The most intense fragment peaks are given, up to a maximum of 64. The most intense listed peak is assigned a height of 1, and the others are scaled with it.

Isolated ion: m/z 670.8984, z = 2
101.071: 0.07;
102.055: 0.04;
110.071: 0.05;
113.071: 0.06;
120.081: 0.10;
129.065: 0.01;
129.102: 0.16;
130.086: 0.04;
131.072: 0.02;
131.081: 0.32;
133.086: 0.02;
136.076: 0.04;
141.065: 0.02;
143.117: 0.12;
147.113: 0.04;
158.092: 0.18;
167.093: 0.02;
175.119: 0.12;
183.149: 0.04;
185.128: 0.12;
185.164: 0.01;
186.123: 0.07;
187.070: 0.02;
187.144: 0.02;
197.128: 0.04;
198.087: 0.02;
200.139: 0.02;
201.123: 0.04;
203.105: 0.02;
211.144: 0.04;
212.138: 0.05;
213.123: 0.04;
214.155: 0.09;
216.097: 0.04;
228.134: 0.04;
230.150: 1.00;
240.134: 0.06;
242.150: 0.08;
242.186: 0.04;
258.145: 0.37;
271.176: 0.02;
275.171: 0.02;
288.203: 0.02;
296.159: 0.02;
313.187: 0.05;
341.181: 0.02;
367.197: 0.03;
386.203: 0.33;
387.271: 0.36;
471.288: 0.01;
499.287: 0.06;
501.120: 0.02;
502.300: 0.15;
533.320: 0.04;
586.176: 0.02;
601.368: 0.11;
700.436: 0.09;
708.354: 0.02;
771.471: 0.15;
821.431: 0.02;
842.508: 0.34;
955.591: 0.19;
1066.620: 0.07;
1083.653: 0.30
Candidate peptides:
#1 [Carbamidomethyl]-TVQIAAVVDVIR: favoured
Identified fragments:
101.071: 0.07 <imm. Q>;
102.055: 0.04 <unknown>;
110.071: 0.05 <unknown>;
113.071: 0.06 <unknown>;
120.081: 0.10 <unknown>;
129.065: 0.01 <unknown>;
129.102: 0.16 <unknown>;
130.086: 0.04 <unknown>;
131.072: 0.02 <unknown>;
131.081: 0.32 <a1>;
133.086: 0.02 <unknown>;
136.076: 0.04 <unknown>;
141.065: 0.02 <unknown>;
143.117: 0.12 <unknown>;
147.113: 0.04 <unknown>;
158.092: 0.18 <y1-NH3>;
167.093: 0.02 <unknown>;
175.119: 0.12 <y1>;
183.149: 0.04 <unknown>;
185.128: 0.12 <internal IA>;
185.164: 0.01 <unknown>;
186.123: 0.07 <unknown>;
187.070: 0.02 <unknown>;
187.144: 0.02 <unknown>;
197.128: 0.04 <unknown>;
198.087: 0.02 <unknown>;
200.139: 0.02 <internal VQ-CO>;
201.123: 0.04 <unknown>;
203.105: 0.02 <unknown>;
211.144: 0.04 <unknown>;
212.138: 0.05 <unknown>;
213.123: 0.04 <unknown>;
214.155: 0.09 <internal QI-CO>;
216.097: 0.04 <unknown>;
228.134: 0.04 <internal VQ>;
230.150: 1.00 <a2>;
240.134: 0.06 <b2-H2O>;
242.150: 0.08 <internal QI>;
242.186: 0.04 <unknown>;
258.145: 0.37 <b2>;
271.176: 0.02 <y2-NH3>;
275.171: 0.02 <unknown>;
288.203: 0.02 <y2>;
296.159: 0.02 <unknown>;
313.187: 0.05 <internal QIA>;
341.181: 0.02 <unknown>;
367.197: 0.03 <unknown>;
386.203: 0.33 <b3>;
387.271: 0.36 <y3>;
471.288: 0.01 <unknown>;
499.287: 0.06 <b4>;
501.120: 0.02 <unknown>;
502.300: 0.15 <y4>;
533.320: 0.04 <y10-H2O++>;
586.176: 0.02 <unknown>;
601.368: 0.11 <y5>;
700.436: 0.09 <y6>;
708.354: 0.02 <unknown>;
771.471: 0.15 <y7>;
821.431: 0.02 <unknown>;
842.508: 0.34 <y8>;
955.591: 0.19 <y9>;
1066.620: 0.07 <y10-NH3>;
1083.653: 0.30 <y10>

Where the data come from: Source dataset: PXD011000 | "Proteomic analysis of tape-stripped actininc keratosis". The sample material stems from Homo sapiens. Recorded for this sample: material: skin stratum corneum (tape strip); clinical group: normal skin. Digestion was done with trypsin. MS instrument: Q Exactive | fragmentation: HCD.